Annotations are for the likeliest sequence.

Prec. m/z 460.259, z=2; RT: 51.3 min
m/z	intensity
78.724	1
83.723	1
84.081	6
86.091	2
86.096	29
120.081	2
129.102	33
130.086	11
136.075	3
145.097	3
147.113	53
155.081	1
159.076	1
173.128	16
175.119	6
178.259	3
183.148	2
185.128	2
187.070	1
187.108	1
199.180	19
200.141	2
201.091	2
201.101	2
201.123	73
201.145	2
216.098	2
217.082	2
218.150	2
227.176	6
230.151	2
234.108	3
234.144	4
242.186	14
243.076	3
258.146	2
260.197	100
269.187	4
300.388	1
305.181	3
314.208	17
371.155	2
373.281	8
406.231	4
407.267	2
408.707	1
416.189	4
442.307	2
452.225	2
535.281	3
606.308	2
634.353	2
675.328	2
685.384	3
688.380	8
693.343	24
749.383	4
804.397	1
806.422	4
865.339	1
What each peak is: 147.11 = y1, 234.14 = y2, 305.18 = y3, 406.23 = y4, 535.28 = y5, 606.31 = y6, 693.34 = y7, 806.42 = y8, 227.18 = b2, 314.21 = b3, 129.10 = y1-18, 130.09 = y1-17, 675.33 = y7-18, 199.18 = a2, 84.08 = Imm-K-17, 86.10 = Imm-L/I
Peptide call: LLSAETASK (prob. 0.99)
Mods: none
Bonds covered: 8 of 8
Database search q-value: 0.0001
Observed mass: 918.503 Da
Stretches of unproven order: none

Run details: Experimental condition: organism: Saccharomyces cerevisiae. The peptides come from proteins digested with trypsin. Precursor fragmentation: HCD.